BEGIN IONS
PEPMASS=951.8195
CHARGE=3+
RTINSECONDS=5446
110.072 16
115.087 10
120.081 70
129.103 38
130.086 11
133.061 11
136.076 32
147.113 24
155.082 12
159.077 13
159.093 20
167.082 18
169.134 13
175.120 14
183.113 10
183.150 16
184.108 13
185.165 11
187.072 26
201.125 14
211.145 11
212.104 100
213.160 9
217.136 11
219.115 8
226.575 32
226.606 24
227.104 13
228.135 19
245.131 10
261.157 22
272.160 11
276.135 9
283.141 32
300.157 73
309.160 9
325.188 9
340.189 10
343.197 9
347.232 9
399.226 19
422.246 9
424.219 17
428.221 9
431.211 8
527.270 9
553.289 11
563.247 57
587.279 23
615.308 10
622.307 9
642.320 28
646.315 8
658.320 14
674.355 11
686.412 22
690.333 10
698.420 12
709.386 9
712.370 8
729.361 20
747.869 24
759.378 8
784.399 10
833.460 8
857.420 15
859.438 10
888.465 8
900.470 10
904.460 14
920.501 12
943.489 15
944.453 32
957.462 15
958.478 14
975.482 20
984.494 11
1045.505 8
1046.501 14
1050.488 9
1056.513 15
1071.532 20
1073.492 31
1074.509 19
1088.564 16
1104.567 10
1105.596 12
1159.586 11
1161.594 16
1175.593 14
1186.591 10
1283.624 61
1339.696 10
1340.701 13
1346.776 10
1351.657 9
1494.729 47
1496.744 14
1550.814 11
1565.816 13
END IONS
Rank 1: DALVQFETALSLAPNPIESQAAYYNK
Estimated confidence: firm
Other possibilities: n/a
Monoisotopic mass: 2852.4232 Da; Share of listed intensity explained: 57%; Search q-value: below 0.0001; Residues whose order the peaks leave open: D1-A2, Q5-F6, E7-A9, L12-A13, P14-N15, P16-I17
Interpreted peaks:
120.081 Imm-F
129.103 y1-H2O
130.086 y1-NH3
136.076 Imm-Y
147.113 y1
159.077 a2
183.113 internal-LS-H2O
183.150 internal-PI-CO
184.108 internal-PN-CO
185.165 internal-LV-CO
187.072 b2
201.125 internal-LS
211.145 internal-PI
212.104 internal-PN
213.160 internal-LV
228.135 internal-VQ
261.157 y2
272.160 a3
276.135 internal-QF
283.141 internal-APN
300.157 b3
325.188 internal-NPI
340.189 internal-PIE
399.226 b4
424.219 y3
587.279 y4
642.320 y11^2
658.320 y5
674.355 b6
690.333 y12-H2O^2
729.361 y6
747.869 y13^2
857.420 y7
944.453 y8
975.482 b9
1071.532 b10-NH3
1073.492 y9
1088.564 b10
1175.593 b11
1283.624 y11
1494.729 y13

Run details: In terms of species, the sample is from Arabidopsis thaliana. Recorded for this sample: strain: Col-0; genotype: wild type; treatment: 15N metabolic labelling. Proteolysis: trypsin. Instrument: Orbitrap Exploris 240 (fragmentation by HCD).